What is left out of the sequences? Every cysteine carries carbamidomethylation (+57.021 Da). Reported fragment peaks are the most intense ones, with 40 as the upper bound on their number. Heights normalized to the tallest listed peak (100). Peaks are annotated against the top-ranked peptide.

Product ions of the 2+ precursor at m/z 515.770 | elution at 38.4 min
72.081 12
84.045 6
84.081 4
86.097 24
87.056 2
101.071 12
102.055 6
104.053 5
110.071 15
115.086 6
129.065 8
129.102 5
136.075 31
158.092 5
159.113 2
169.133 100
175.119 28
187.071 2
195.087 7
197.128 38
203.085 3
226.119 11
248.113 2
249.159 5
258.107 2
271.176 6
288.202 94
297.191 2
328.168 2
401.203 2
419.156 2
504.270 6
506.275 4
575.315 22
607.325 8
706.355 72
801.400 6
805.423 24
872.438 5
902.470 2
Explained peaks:
mz,ion
175.119,y1
288.202,y2
504.270,y4
575.315,y5
706.355,y6
805.423,y7
902.470,y8
129.065,b2
226.119,b3
158.092,y1-NH3
271.176,y2-NH3
101.071,a2
169.133,internal PV-CO
197.128,internal PV
203.085,internal MA
328.168,internal PVM
401.203,internal ATDL
419.156,internal MATD
72.081,imm. V
86.097,imm. L/I
104.053,imm. M
Leading candidate: GAPVMATDLR
Match probability: 99%
Other contenders: none
Modifications: none | Elemental formula: C43H75N13O14S | Residues whose order the peaks leave open: G1-A2, T7-D8

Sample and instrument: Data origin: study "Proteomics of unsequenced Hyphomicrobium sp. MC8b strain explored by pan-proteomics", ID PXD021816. Taxon: Hyphomicrobium sp. MC8b. Recorded for this sample: strain: MC8b; material: cells; medium: mineral minimal medium; time: exponential phase; genome: PRJEB40967. Peptides were produced with trypsin as the protease. Source instrument: Q Exactive HF.